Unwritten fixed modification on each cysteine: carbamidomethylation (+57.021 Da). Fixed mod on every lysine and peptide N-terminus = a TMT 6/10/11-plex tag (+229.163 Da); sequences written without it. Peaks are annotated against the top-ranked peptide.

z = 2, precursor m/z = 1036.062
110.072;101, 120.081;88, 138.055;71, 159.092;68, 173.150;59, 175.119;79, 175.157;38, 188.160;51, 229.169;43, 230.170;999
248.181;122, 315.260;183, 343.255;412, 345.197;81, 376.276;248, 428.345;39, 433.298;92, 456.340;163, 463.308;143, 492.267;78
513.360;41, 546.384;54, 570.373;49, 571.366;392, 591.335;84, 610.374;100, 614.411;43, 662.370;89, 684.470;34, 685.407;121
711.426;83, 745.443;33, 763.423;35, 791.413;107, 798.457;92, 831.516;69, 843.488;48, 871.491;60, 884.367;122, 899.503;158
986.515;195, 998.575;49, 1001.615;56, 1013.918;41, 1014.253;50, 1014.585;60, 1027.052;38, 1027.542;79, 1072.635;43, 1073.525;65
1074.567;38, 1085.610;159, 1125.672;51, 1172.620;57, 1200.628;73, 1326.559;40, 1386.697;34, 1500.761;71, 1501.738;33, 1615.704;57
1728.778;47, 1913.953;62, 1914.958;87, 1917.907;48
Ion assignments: 376.276: y1 +K | 463.308: y2 +S | 610.374: y3 +F | 711.426: y4 +T | 798.457: y5 +S | 899.503: y6 +T | 998.575: y7 +V | 1085.610: y8 +S | 1200.628: y9 +D | 1386.697: y10 +W | 1500.761: y11 +N | 343.255: b1 +L | 456.340: b2 +L | 571.366: b3 +D | 685.407: b4 +N | 871.491: b5 +W | 986.515: b6 +D | 1172.620: b8 +SV | 315.260: a1 | 428.345: a2 | 843.488: a5 | 1027.052: parent-H2O²⁺ | 1027.542: parent-NH3²⁺ | 120.081: imm. F | 159.092: imm. W | 230.170: tag ion
ID: LLDNWDSVTSTFSK
Confidence: very high
Modifications: only the fixed ones; Calculated monoisotopic mass: 2070.1039 Da; Explained intensity: 64%; Backbone bonds with an ion: 13 of 13; Source protein: Apolipoprotein A-I (APOA1, P02647); Precursor neutral mass: 2070.109 Da; Order not shown by the fragments: none

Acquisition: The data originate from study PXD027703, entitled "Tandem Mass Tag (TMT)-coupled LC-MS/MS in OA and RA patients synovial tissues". The specimen is from Homo sapiens. Recorded for this sample: run type: fraction series; material: synovial tissue; mixed groups: rheumatoid arthritis pools and osteoarthritis pools; extract: high pH reversed-phase peptide fraction. The digestion used trypsin. Peptides were fragmented with HCD and the spectra were recorded on Q Exactive.